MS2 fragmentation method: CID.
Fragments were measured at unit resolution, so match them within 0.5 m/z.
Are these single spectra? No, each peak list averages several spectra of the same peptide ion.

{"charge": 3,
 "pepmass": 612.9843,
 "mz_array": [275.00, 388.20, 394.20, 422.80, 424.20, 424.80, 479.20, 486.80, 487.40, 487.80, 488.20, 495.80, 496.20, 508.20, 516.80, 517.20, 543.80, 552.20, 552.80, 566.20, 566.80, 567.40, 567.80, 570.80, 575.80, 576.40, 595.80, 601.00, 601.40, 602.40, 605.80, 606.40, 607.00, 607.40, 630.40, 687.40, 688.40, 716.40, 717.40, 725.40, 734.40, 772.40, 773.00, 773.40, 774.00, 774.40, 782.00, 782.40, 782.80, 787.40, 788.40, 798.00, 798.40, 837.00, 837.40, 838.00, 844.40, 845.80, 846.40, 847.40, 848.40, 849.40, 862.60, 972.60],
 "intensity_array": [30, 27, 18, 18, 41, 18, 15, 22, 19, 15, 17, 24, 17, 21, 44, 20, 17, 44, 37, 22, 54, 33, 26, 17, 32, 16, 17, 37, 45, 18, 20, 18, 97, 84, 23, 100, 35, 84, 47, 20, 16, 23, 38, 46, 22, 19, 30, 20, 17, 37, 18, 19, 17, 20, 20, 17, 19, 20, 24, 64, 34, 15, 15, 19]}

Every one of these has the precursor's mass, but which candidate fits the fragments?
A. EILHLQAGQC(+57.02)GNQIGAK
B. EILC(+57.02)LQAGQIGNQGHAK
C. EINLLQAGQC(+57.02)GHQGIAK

Choice A, EILHLQAGQC(+57.02)GNQIGAK. Match counts for b and y ions: 18 for A, 2 for B and 6 for C.

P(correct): 99%
Ions assigned:
- y4, 388.20
- b8-H2O++, 422.80
- y8++, 424.20
- b9-H2O++, 486.80
- b9++, 495.80
- y10++, 516.80
- y11++, 552.20
- b10++, 575.80
- b5, 606.40
- parent-H2O+++, 607.00
- y6, 630.40
- y7, 687.40
- y7 isotope, 688.40
- b6-H2O or b13-H2O++, 716.40
- b13++, 725.40
- b6, 734.40
- b14++, 782.00
- b7-H2O, 787.40
- y15++, 798.00
- y8, 847.40
- y8 isotope, 848.40